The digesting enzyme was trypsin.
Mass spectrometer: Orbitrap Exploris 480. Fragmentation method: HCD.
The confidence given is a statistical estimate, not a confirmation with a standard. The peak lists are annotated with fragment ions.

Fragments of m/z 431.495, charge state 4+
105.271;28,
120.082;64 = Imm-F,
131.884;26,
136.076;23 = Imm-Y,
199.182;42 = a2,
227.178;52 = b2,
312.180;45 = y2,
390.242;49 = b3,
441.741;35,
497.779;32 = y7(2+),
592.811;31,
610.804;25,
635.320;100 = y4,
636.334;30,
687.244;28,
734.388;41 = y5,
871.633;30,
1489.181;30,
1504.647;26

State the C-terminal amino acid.
It is arginine (R).

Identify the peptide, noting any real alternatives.
ILYLPELFVWHHR
Estimated probability: 99%

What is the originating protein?
Glycosyl transferase (C3Y92_03575, A0A4P6HKG5, Solidesulfovibrio carbinolicus), residues 199 to 211.